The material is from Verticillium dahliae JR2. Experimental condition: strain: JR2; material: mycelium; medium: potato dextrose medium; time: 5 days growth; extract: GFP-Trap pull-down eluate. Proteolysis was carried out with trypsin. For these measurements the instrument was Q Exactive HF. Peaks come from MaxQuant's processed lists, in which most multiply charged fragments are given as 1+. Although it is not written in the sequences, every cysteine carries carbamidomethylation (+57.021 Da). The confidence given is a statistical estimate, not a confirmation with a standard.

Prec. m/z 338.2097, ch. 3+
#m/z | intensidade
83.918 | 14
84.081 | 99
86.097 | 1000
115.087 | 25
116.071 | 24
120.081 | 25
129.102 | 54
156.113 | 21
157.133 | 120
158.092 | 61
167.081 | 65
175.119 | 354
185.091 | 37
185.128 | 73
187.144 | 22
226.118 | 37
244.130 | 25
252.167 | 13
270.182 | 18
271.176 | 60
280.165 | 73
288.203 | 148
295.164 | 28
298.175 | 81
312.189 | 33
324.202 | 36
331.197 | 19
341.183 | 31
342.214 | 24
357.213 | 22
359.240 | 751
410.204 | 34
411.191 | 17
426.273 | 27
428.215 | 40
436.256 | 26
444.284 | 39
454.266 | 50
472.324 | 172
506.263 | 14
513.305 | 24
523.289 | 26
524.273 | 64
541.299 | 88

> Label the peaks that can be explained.
y1 +R = 175.119 | y2 +L = 288.203 | y3 +A = 359.240 | y4 +I = 472.324 | b2 +DK = 244.130 | b3 +P = 341.183 | b4 +S = 428.215 | b5 +L = 541.299 | y1-NH3 = 158.092 | y2-NH3 = 271.176 | y3-NH3 = 342.214 | b2-H2O = 226.118 | b4-H2O = 410.204 | b4-NH3 = 411.191 | b5-H2O = 523.289 | b5-NH3 = 524.273 | a5 = 513.305 | int. IA-CO = 157.133 | int. PS-H2O = 167.081 | int. PS = 185.091 | int. IA = 185.128 | int. PSL-H2O = 280.165 | int. PSL = 298.175 | int. KPSL = 426.273 | Imm-K-NH3 = 84.081 | Imm-L/I = 86.097

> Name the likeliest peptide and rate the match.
{"DKPSLIALR": "99%"}

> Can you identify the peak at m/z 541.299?
The peak at m/z 541.299 is the ion b5, which here means the first 5 residues (DKPSL), charge 1+.

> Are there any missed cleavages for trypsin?
It has none.